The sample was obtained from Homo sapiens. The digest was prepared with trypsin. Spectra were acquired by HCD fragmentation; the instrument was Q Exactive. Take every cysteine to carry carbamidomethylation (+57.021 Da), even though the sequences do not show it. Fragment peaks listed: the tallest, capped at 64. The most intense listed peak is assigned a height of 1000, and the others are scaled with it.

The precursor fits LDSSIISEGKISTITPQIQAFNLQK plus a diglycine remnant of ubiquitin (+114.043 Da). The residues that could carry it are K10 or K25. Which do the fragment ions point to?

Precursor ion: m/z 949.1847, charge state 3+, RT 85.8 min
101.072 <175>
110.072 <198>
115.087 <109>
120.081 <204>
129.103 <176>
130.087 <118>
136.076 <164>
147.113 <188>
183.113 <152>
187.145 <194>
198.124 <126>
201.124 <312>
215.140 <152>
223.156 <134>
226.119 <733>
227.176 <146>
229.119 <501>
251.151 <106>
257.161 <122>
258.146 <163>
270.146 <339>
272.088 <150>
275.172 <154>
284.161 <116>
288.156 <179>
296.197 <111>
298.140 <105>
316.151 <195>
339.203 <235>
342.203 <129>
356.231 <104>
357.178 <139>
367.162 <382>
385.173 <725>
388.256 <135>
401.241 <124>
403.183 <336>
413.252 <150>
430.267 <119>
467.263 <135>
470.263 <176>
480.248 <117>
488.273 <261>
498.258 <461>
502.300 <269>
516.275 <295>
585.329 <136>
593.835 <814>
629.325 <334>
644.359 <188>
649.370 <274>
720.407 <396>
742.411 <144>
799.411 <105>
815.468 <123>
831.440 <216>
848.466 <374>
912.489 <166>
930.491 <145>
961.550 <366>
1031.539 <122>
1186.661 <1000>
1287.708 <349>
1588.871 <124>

The ions y10^2 at 593.835, y6 at 720.407 and y10 at 1186.661 fit K10 and not K25. K10 is the site: LDSSIISEGK(gg)ISTITPQIQAFNLQK.

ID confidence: secure, 99%
What each peak is:
101.072 → imm(Q)
120.081 → imm(F)
129.103 → y1-18
130.087 → y1-17
147.113 → y1
187.145 → int(TI-28)
198.124 → int(PQ-28)
201.124 → a2
215.140 → int(TI)
226.119 → int(PQ)
227.176 → int(II)
229.119 → b2
257.161 → y2-18
258.146 → y2-17
275.172 → y2
288.156 → a3
298.140 → b3-18
316.151 → b3
339.203 → int(PQI)
356.231 → int(K(gg)I)
385.173 → b4-18
388.256 → y3
401.241 → int(SSII)
403.183 → b4
413.252 → int(GK(gg)I)
467.263 → int(PQIQ)
498.258 → b5-18
502.300 → y4
593.835 → y10^2
644.359 → y11^2
649.370 → y5
720.407 → y6
831.440 → y7-17
848.466 → y7
961.550 → y8
1186.661 → y10
1287.708 → y11
1588.871 → y14